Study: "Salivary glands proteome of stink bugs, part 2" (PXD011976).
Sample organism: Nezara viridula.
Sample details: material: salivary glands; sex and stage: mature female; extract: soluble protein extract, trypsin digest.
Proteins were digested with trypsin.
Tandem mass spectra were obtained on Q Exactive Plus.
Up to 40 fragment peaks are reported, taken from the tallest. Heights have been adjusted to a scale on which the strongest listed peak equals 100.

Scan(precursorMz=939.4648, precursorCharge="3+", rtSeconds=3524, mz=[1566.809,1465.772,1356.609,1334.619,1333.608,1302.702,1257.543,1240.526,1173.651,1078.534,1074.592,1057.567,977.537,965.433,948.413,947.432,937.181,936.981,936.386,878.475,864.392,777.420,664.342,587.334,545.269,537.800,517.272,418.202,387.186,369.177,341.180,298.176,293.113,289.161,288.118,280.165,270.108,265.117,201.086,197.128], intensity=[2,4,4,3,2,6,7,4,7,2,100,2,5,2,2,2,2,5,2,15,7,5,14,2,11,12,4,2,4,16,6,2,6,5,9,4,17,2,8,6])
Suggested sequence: AESVPTYSMGNLTYEVPVTLFVENR (almost certain, 99%)
PTMs: none
Elemental formula: C126H194N30O41S
Monoisotopic mass: 2815.3738 Da
Precursor error: -0.5 ppm
Explained intensity: 83%
Bond coverage: 15 of 24
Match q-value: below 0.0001
Protein: Xaa-Pro dipeptidase (NEZAVI_LOCUS4777, A0A9P0H3G8)
Observed mass: 2815.373 Da
Order not shown by the fragments: A1-E2, P5-L12, N24-R25
Ions assigned: 1074.59: y9, 270.11: b3-H2O, 369.18: b4-H2O, 878.48: y7, 664.34: y5, 537.80: y9^2, 288.12: b3, 201.09: b2, 1173.65: y10, 197.13: VP internal, 293.11: YE internal, 1302.70: y11, 777.42: y6, 977.54: y8, 289.16: y2, 517.27: y4, 387.19: b4, 1465.77: y12, 280.17: VPT-H2O internal, 1334.62: b13-H2O+i, 948.41: b9-H2O, 1566.81: y13, 1333.61: b13-H2O, 418.20: y3, 298.18: VPT internal, 265.12: TY internal, 1057.57: y9-NH3, 587.33: y10^2